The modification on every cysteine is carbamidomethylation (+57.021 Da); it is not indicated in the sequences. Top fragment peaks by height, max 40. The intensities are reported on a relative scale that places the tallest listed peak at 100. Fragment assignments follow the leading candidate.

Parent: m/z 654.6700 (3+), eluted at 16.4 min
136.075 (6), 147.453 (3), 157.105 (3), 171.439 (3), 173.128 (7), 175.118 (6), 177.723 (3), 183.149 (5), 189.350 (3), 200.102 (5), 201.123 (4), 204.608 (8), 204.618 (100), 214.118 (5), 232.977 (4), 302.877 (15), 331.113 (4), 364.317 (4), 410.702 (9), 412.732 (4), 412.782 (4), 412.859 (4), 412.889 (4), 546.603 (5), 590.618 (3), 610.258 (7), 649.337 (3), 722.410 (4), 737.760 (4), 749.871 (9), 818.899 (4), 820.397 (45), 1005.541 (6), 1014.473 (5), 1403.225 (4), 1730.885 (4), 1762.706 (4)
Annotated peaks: 175.118 y1 +R, 610.258 y6, 820.397 y8 +PI, 410.702 y8^2, 1014.473 y10 +GH, 749.871 y16^2, 214.118 b2 +VN, 649.337 b7, 1005.541 b11
Proposed peptide: VNIHGGAVSLGHPIGM[+31.9898]SGAR
Probability correct: 35%
Competing matches: none in contention

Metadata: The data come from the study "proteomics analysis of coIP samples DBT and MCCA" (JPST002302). The sample under study is from Mus musculus. Recorded for this sample: genotype: wild type; treatment: IgG control pull-down. Protease for the digest: trypsin. Recorded with HCD fragmentation (instrument: Q Exactive).